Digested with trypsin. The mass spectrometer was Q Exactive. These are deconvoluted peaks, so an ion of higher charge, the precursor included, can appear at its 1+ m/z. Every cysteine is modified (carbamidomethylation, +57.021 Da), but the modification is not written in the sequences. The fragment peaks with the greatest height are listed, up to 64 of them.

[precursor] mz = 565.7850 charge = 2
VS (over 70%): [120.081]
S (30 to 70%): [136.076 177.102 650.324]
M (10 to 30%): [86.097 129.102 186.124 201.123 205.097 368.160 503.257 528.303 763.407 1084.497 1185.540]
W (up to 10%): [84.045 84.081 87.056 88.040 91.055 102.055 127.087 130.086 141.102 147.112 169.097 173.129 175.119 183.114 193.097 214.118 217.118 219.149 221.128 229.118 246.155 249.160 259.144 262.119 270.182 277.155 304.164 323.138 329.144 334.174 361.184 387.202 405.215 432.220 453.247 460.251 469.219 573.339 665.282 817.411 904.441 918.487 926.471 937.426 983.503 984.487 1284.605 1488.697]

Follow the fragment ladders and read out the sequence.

The neutral mass is 1129.555 Da for the 2+ precursor at m/z 565.7850.

From a start of water plus a proton (19.018), the y ions read from the C-terminal end:
y1 175.119: +156.101 = R
y2 304.164: +129.045 = E
y3 432.220: +128.056 = Q
y4 503.257: +71.037 = A
y5 650.324: +147.067 = F
y6 763.407: +113.083 = L/I
y7 926.471: +163.064 = Y
y8 983.503: +57.032 = G
Last y ion to MH+: 147.06 = F

Take a proton (1.007) as the start and read the b series from the N-terminus:
b2 205.097: +204.090 = a mass that would fit F + G
b3 368.160: +163.063 = Y

matched_peptide = FGYIFAQER; calculated_mass = 1129.556 Da. The ladders do not distinguish L from I.

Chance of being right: 99%
What each peak is: y1 +R at 175.119; y2 +E at 304.164; y3 +Q at 432.220; y4 +A at 503.257; y5 +F at 650.324; y6 +I at 763.407; y7 +Y at 926.471; y8 +G at 983.503; b2 +FG at 205.097; b3 +Y at 368.160; a2 at 177.102; int YI-28 at 249.160; int YI at 277.155; int AQE at 329.144; int GYI at 334.174; int IFAQ at 460.251; immonium E-18 at 84.045; immonium L/I at 86.097; immonium E at 102.055; immonium F at 120.081; immonium Y at 136.076